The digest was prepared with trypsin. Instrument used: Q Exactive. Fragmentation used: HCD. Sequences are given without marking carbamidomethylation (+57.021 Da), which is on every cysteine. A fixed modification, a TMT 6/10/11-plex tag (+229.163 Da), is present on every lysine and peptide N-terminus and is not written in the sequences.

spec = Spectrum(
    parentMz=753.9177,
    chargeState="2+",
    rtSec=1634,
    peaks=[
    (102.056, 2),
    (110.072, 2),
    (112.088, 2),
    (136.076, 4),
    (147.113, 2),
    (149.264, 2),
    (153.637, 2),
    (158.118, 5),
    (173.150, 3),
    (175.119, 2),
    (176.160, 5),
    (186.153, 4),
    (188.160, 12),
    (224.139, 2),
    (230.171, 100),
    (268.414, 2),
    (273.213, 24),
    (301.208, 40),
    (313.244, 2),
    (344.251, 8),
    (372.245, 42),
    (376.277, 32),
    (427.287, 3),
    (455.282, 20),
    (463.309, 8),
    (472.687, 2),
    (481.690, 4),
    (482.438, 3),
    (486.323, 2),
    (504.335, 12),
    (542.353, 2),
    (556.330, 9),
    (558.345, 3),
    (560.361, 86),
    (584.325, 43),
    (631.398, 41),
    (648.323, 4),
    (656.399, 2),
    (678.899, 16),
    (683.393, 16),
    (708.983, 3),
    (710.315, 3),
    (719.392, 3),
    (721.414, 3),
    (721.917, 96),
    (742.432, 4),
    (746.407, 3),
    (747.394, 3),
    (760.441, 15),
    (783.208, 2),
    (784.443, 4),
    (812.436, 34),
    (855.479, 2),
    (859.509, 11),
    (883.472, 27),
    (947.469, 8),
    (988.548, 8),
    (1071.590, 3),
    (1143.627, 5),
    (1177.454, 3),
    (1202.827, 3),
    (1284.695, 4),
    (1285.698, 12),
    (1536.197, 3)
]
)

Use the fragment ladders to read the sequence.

The precursor sits at m/z 753.9177 with charge 2+, so the neutral mass is 1505.821 Da.

y ladder from the C-terminus, baseline water + proton = 19.018:
y1 376.277: +357.259 = K(+229.16)
y2 463.309: +87.032 = S
y3 560.361: +97.052 = P
y4 631.398: +71.037 = A
y5 760.441: +129.043 = E
y6 859.509: +99.068 = V
y7 988.548: +129.039 = E
The whole peptide (MH+) lies 518.28 above the last y ion, matching a gap of unknown composition

For the b series, read from the N-terminus and start from a proton (1.007):
b1 301.208: +300.201 = A with the terminal +229.16
b2 372.245: +71.037 = A
b4 648.323: +276.078 = a gap that could be E + M(+15.99)
b5 747.394: +99.071 = V
b7 947.469: +200.075 = a gap that could be A + E
What is left from the last b ion to MH+ less water: 541.35 = a gap of unknown composition

b 372.245 plus y 988.548 differs from the neutral mass plus two protons by 147.04 = M(+15.99)

The peptide assignment is AAM[+15.9949]EVEAPSK, for which the calculated mass is 1505.817 Da.

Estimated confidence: almost certain, 99%
Ions assigned: 102.056 = imm E; 230.171 = whole tag; 273.213 = a1; 301.208 = b1; 344.251 = a2; 372.245 = b2; 376.277 = y1; 455.282 = b3-CH4SO; 463.309 = y2; 542.353 = y3-H2O; 560.361 = y3; 584.325 = b4-CH4SO; 631.398 = y4; 648.323 = b4; 683.393 = b5-CH4SO; 719.392 = a5; 721.917 = precursor-CH4SO(2+); 742.432 = y5-H2O; 747.394 = b5; 760.441 = y5; 812.436 = b6-CH4SO; 859.509 = y6; 883.472 = b7-CH4SO; 947.469 = b7; 988.548 = y7; 1071.590 = y8-CH4SO